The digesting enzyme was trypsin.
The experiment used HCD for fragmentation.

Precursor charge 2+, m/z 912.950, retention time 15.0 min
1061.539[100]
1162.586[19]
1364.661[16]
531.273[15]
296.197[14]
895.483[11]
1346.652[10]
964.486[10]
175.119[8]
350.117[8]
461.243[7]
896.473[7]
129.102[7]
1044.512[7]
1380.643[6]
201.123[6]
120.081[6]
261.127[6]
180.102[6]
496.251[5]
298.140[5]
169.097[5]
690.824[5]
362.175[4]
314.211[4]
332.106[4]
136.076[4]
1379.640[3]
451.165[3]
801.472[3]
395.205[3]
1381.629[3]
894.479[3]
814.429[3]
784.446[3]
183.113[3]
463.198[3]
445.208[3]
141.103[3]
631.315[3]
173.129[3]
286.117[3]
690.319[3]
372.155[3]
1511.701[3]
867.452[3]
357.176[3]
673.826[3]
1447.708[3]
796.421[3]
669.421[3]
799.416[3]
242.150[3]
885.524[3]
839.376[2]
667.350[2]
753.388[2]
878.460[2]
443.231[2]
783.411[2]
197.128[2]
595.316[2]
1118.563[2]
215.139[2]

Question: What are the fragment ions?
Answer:
| m/z | ion |
|---|---|
| 1061.54 | y(10)+ |
| 1162.59 | y(11)+ |
| 1364.66 | y(12)+ |
| 531.27 | y(10)++ |
| 296.20 | b(3)-H2O+ |
| 1346.65 | y(12)-H2O+ |
| 964.49 | y(9)+ |
| 175.12 | y(1)+ |
| 350.12 | internal M[Oxidation]W[Oxidation] |
| 461.24 | b(4)+ |
| 1044.51 | y(10)-NH3+ |
| 201.12 | b(2)+ |
| 261.13 | internal IM[Oxidation] |
| 496.25 | y(4)+ |
| 362.18 | internal TIM[Oxidation] |
| 314.21 | b(3)+ |
| 136.08 | immonium Y |
| 451.17 | internal M[Oxidation]W[Oxidation]T |
| 395.21 | y(3)+ |
| 183.11 | b(2)-H2O+ |
| 463.20 | internal IM[Oxidation]W[Oxidation] |
| 173.13 | a(2)+ |
| 1511.70 | y(13)+ |
| 673.83 | y(12)-H2O++ |
| 753.39 | y(7)+ |
| 443.23 | b(4)-H2O+ |
| 197.13 | internal TI-H2O |
| 595.32 | y(5)+ |
| 215.14 | internal TI |

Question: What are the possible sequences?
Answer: {"VTIM[Oxidation]W[Oxidation]TPPNSAVTGYR": "90%"}

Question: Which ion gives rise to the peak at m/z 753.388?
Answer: At m/z 753.388 the ion is y(7)+, which denotes the last 7 residues (SAVTGYR), charge 1+.